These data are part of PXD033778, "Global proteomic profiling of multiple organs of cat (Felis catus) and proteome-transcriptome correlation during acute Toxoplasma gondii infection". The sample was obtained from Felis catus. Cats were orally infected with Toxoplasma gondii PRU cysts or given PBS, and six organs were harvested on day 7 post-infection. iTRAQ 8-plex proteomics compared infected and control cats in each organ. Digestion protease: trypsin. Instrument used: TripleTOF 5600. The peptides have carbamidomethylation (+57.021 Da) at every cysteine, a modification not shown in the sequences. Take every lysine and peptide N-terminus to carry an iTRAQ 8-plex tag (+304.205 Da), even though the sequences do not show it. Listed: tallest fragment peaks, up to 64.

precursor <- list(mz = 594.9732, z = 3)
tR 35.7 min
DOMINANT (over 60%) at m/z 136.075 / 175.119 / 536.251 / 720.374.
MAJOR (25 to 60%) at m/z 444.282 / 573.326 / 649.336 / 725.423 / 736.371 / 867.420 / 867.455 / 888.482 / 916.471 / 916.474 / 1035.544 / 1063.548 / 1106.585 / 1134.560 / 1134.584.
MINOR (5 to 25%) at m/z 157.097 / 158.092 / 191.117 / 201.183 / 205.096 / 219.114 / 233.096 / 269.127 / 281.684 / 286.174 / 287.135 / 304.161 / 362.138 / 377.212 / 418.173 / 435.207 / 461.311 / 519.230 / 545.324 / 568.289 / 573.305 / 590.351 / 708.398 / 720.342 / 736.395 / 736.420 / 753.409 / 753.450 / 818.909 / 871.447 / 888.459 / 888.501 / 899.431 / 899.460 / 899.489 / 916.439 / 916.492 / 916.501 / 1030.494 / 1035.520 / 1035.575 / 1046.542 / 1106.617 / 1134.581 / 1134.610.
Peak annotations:
ion	m/z
y1+	175.119
y2+	304.161
y3+	435.207
y4+	536.251
y5+	649.336
y6+	720.374
y7+	867.455
y8+	1030.494
b1+	461.311
b2+	590.351
b3+	753.409
b3++	377.212
b4+	916.474
b5+	1063.548
b6+	1134.584
y1-NH3+	158.092
y2-NH3+	287.135
y3-NH3+	418.173
y4-NH3+	519.230
b2-NH3+	573.326
b3-NH3+	736.395
b4-NH3+	899.460
b5-NH3+	1046.542
a3+	725.423
a4+	888.482
a6+	1106.585
int(FA-CO)	191.117
int(FA)	219.114
int(TM)	233.096
int(AIT)	286.174
int(TME)	362.138
immonium Y	136.075
Interpretation: REYYFAITMER
Conf.: very high, 99%
Mods: only the fixed ones; Monoisotopic mass: 1781.9077 Da; Backbone bonds with an ion: 10 of 10; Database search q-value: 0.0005; From protein: Succinate--CoA ligase [ADP-forming] subunit beta, mitochondrial (SUCLA2, A0ABI7ZC75); Precursor neutral mass: 1781.898 Da; Order not shown by the fragments: none